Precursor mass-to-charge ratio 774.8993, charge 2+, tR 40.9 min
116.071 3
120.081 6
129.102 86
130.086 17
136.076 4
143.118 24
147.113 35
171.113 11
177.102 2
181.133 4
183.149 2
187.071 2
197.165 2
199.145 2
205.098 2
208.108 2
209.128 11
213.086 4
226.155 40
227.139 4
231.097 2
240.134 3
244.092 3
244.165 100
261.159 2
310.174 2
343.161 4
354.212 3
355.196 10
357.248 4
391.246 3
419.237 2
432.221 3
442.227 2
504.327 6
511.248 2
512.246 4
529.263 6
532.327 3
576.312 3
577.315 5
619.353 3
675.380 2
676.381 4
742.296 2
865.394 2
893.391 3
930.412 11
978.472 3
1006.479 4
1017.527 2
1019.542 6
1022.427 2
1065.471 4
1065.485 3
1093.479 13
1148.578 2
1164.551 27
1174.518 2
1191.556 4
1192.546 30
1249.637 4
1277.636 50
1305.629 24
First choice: GLETEEDRYVIPK, firm, 98%
Modified residues: none | Error: +0.6 ppm | Bond coverage: 8 of 12 | Taxon: Priestia megaterium | Measured neutral mass: 1547.784 Da
Ions assigned: 129.10 y1-H2O | 130.09 y1-NH3 | 136.08 immonium Y | 143.12 a2 | 147.11 y1 | 171.11 b2 | 213.09 ET-H2O internal | 226.16 y2-H2O | 227.14 y2-NH3 | 231.10 ET internal | 244.17 y2 | 357.25 y3 | 419.24 RYV internal | 532.33 RYVI internal | 930.41 b8 | 1019.54 y8 | 1065.49 a9 | 1093.48 b9 | 1164.55 a10 | 1192.55 b10 | 1249.64 y10 | 1277.64 a11 | 1305.63 b11
Probably co-isolated: DGEKVDQVVGFQPK/2 at m/z 773.40, with 529.26 b5 | 576.31 y5 | 675.38 y6 | 1017.53 y9

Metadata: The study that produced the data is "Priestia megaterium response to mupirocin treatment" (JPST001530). The sample comes from Priestia megaterium NBRC 15308 = ATCC 14581. The sample: strain: NBRC 15308 (ATCC 14581). Digested with trypsin. The instrument used was Q Exactive.